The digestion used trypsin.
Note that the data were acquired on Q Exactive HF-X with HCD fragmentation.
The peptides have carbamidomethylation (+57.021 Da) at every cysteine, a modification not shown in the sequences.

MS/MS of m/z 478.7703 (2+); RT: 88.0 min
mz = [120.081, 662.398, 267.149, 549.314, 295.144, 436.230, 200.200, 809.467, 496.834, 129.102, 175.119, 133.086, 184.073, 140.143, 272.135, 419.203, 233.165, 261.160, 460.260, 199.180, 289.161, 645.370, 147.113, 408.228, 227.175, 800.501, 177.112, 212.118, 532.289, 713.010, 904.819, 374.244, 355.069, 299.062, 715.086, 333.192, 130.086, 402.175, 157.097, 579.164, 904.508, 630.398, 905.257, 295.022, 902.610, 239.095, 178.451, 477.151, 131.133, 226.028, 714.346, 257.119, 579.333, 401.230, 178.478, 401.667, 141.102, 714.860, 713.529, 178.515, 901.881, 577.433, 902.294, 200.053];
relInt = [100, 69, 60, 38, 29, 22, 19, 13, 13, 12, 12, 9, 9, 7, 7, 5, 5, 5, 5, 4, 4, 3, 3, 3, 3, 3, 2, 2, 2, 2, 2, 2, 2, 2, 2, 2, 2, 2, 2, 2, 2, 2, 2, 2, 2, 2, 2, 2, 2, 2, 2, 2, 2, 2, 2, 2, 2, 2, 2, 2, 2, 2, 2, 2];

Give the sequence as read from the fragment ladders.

Since the precursor at m/z 478.7703 has charge 2+, its neutral mass is 955.526 Da.

The y series is read from the C-terminus and starts from water plus a proton (19.018):
y1 175.119: +156.101 = R
y2 289.161: +114.042 = N
y3 436.230: +147.069 = F
y4 549.314: +113.084 = L/I
y5 662.398: +113.084 = L/I
y6 809.467: +147.069 = F
How far from the last y ion to MH+? 147.07 = F

The b ladder begins at 1.007 (a proton) and is read from the N-terminus:
b2 295.144: +294.137 = possibly F + F
b3 408.228: +113.084 = L/I

FFLLFNR is the matched peptide, and its calculated mass is 955.528 Da. The steps do not tell L from I, so the letters chosen there are not shown by the ladders.

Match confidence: firm
Peak identities: 175.12 = y1, 289.16 = y2, 436.23 = y3, 549.31 = y4, 662.40 = y5, 809.47 = y6, 295.14 = b2, 408.23 = b3, 272.14 = y2-NH3, 419.20 = y3-NH3, 532.29 = y4-NH3, 645.37 = y5-NH3, 267.15 = a2, 199.18 = LL-CO internal, 227.18 = LL internal, 233.17 = FL-CO internal, 261.16 = FL internal, 374.24 = FLL internal, 120.08 = imm. F